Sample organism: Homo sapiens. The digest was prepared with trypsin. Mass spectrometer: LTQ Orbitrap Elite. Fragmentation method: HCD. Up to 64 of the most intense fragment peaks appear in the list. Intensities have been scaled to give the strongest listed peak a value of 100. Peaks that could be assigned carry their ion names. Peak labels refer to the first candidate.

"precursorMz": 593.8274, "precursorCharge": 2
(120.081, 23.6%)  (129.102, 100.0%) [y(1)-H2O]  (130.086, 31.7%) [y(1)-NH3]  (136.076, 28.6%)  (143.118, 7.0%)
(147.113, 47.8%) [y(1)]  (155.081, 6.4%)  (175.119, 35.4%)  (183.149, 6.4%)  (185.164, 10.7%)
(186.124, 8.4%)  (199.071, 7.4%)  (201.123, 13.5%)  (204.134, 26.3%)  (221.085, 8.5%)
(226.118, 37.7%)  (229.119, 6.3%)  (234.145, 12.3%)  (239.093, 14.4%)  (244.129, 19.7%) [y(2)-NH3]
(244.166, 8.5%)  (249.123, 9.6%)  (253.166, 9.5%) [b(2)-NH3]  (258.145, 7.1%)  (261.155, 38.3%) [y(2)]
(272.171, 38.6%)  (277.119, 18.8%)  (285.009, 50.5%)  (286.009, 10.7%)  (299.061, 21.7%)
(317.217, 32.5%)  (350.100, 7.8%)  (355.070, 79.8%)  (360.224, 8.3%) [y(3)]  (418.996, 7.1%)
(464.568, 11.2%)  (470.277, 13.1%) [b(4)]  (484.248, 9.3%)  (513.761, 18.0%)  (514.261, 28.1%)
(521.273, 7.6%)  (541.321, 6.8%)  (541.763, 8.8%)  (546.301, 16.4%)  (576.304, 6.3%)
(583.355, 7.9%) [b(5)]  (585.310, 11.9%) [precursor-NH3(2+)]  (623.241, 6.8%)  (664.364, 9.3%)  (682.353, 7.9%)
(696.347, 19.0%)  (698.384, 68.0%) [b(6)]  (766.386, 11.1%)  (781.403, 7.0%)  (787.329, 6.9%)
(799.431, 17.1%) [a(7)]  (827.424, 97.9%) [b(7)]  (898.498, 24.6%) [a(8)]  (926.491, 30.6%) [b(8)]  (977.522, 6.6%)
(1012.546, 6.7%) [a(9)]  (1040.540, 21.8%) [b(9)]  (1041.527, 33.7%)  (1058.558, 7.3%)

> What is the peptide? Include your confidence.
LRAELDEVNK - confident, 99%

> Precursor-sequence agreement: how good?
Theoretical m/z 593.8250; mass error +4.1 ppm.